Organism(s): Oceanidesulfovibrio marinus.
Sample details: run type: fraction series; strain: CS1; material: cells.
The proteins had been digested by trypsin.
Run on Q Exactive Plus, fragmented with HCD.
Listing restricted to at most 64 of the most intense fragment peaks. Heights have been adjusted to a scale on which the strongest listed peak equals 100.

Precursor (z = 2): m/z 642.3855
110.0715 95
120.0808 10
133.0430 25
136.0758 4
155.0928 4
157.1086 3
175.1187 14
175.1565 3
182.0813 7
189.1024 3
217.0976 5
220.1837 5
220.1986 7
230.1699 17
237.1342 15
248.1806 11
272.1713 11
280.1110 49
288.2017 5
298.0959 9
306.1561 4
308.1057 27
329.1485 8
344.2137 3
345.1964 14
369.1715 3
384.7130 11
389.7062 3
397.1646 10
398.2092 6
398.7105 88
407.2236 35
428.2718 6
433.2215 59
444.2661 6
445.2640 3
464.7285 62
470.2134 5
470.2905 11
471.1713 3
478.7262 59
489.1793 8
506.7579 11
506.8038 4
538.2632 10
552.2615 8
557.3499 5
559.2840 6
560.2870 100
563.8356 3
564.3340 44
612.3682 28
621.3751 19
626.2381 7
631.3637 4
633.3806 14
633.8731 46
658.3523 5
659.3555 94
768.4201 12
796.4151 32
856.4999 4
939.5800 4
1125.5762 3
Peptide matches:
1. (tmt)-DVLGIERPR, 0.90
Molecular formula: C53[13C]4H99N16[15N]O16 | Monoisotopic mass: 1282.7560 Da | Precursor error: +0.3 ppm | Bonds covered: 6 of 8 | Protein match: Phosphate acyltransferase (plsX, A0A6P1ZE44) | Protein's organism: Oceanidesulfovibrio marinus | Neutral mass: 1282.756 Da | Order not fixed by the main ion series: G4-E6
Fragment matches:
110.0715 95 ?
120.0808 10 ?
133.0430 25 ?
136.0758 4 ?
155.0928 4 ?
157.1086 3 y1-H2O
175.1187 14 y1
175.1565 3 ?
182.0813 7 ?
189.1024 3 ?
217.0976 5 ?
220.1837 5 ?
220.1986 7 ?
230.1699 17 cleaved tag
237.1342 15 ?
248.1806 11 ?
272.1713 11 y2
280.1110 49 ?
288.2017 5 ?
298.0959 9 ?
306.1561 4 ?
308.1057 27 ?
329.1485 8 ?
344.2137 3 ?
345.1964 14 b1
369.1715 3 ?
384.7130 11 ?
389.7062 3 ?
397.1646 10 ?
398.2092 6 ?
398.7105 88 ?
407.2236 35 ?
428.2718 6 y3
433.2215 59 ?
444.2661 6 b2
445.2640 3 ?
464.7285 62 ?
470.2134 5 ?
470.2905 11 y8^2
471.1713 3 ?
478.7262 59 ?
489.1793 8 ?
506.7579 11 ?
506.8038 4 b7^2
538.2632 10 ?
552.2615 8 ?
557.3499 5 b3
559.2840 6 ?
560.2870 100 ?
563.8356 3 ?
564.3340 44 ?
612.3682 28 ?
621.3751 19 ?
626.2381 7 ?
631.3637 4 ?
633.3806 14 prec-H2O^2
633.8731 46 prec-NH3^2
658.3523 5 ?
659.3555 94 ?
768.4201 12 ?
796.4151 32 ?
856.4999 4 b6
939.5800 4 y8
1125.5762 3 ?